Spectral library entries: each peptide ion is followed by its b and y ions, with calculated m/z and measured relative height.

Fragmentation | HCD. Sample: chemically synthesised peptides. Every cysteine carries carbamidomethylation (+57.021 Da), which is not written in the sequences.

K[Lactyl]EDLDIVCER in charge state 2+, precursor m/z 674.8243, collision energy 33
175.119 81 <y1>
304.162 21 <y2>
330.166 71 <b2>
445.193 100 <b3>
673.304 15 <b5>

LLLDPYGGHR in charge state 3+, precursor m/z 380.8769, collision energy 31
156.593 1 <y2^2+>
175.119 47 <y1>
213.614 2 <y4^2+>
227.175 31 <b2>
295.146 6 <y5^2+>
312.178 3 <y2>
340.259 1 <b3>
343.672 100 <y6^2+>
369.199 11 <y3>
401.186 20 <y7^2+>
426.221 57 <y4>
455.286 6 <b4>
457.728 6 <y8^2+>
552.339 2 <b5>
589.284 24 <y5>
686.337 55 <y6>
715.403 1 <b6>
801.364 21 <y7>
914.448 2 <y8>

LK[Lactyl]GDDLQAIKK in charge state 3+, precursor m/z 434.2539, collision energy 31
147.113 44 <y1>
186.118 2 <b3^2+>
230.168 5 <y4^2+>
275.208 48 <y2>
294.197 8 <y5^2+>
301.145 1 <b5^2+>
314.207 56 <b2>
350.739 4 <y6^2+>
357.687 1 <b6^2+>
371.229 10 <b3>
388.292 22 <y3>
408.253 13 <y7^2+>
421.716 1 <b7^2+>
459.329 76 <y4>
465.766 2 <y8^2+>
486.256 14 <b4>
494.277 45 <y9^2+>
587.388 46 <y5>
594.335 33 <y10^2+>
601.283 100 <b5>
700.472 4 <y6>
714.367 9 <b6>
815.499 2 <y7>
842.425 1 <b7>
913.463 4 <b8>
930.525 5 <y8>
987.547 1 <y9>
1026.547 1 <b9>

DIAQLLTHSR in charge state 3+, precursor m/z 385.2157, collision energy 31
175.119 39 <y1>
229.118 47 <b2>
250.632 8 <y4^2+>
262.151 12 <y2>
307.174 8 <y5^2+>
363.716 27 <y6^2+>
399.210 20 <y3>
427.746 7 <y7^2+>
428.214 1 <b4>
463.264 72 <y8^2+>
500.258 72 <y4>
613.342 75 <y5>
726.426 100 <y6>
854.484 4 <y7>

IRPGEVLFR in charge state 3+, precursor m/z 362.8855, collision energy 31
161.597 1 <y2^2+>
175.119 49 <y1>
212.637 1 <b4^2+>
218.139 25 <y3^2+>
267.674 4 <y4^2+>
270.192 23 <b2>
277.158 8 <b5^2+>
322.187 86 <y2>
326.692 8 <b6^2+>
383.235 9 <b7^2+>
409.232 12 <y7^2+>
424.267 13 <b4>
435.271 100 <y3>
487.283 10 <y8^2+>
534.340 20 <y4>
553.309 98 <b5>
652.378 35 <b6>
663.382 1 <y5>
720.404 4 <y6>

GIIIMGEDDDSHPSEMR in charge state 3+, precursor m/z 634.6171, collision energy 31
171.113 29 <b2>
175.119 48 <y1>
284.197 55 <b3>
306.159 28 <y2>
378.677 5 <y6^2+>
397.281 9 <b4>
435.202 13 <y3>
479.706 3 <y8^2+>
537.219 8 <y9^2+>
594.733 6 <y10^2+>
619.287 100 <y5>
659.254 5 <y11^2+>
687.765 73 <y12^2+>
753.285 66 <y13^2+>
756.346 8 <y6>
809.827 15 <y14^2+>
843.378 3 <y7>
958.405 10 <y8>
1073.432 14 <y9>
1188.459 4 <y10>
1374.523 1 <y12>
1505.563 4 <y13>

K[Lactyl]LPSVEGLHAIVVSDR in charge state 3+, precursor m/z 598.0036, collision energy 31
175.119 26 <y1>
290.146 4 <y2>
299.184 1 <b5^2+>
314.207 23 <b2>
363.705 1 <b6^2+>
377.178 7 <y3>
411.260 1 <b3>
448.751 10 <y8^2+>
448.758 10 <b8^2+>
476.246 11 <y4>
533.804 5 <y10^2+>
575.315 14 <y5>
609.348 3 <b11^2+>
647.859 20 <y12^2+>
688.399 13 <y6>
691.375 12 <y13^2+>
726.403 1 <b6>
739.902 100 <y14^2+>
759.436 34 <y7>
783.425 1 <b7>
796.444 8 <y15^2+>
896.495 28 <y8>
896.509 28 <b8>
1009.579 4 <y9>
1066.600 11 <y10>
1104.605 1 <b10>
1195.643 8 <y11>
1294.711 1 <y12>
1381.743 1 <y13>

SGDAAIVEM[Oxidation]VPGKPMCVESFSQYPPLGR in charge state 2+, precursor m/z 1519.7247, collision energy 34
175.119 17 <y1>
260.088 22 <b3>
402.162 95 <b5>
442.277 15 <y4>
515.246 30 <b6>
539.330 77 <y5>
702.393 100 <y6>

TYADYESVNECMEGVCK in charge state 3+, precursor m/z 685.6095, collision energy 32
136.075 90 <immonium Y>
147.113 100 <y1>
265.118 58 <b2>
307.143 84 <y2>
336.155 9 <b3>
406.212 15 <y3>
442.177 4 <y7^2+>
451.182 23 <b4>
463.233 69 <y4>
506.698 1 <y8^2+>
592.276 48 <y5>
614.246 14 <b5>
723.316 51 <y6>
743.288 13 <b6>
830.320 11 <b7>
883.347 43 <y7>
929.389 5 <b8>
977.387 3 <y16^2+>
1012.390 19 <y8>
1043.432 1 <b9>
1126.433 37 <y9>
1172.474 1 <b10>
1225.501 2 <y10>
1312.533 5 <y11>
1441.576 1 <y12>
1463.545 1 <b12>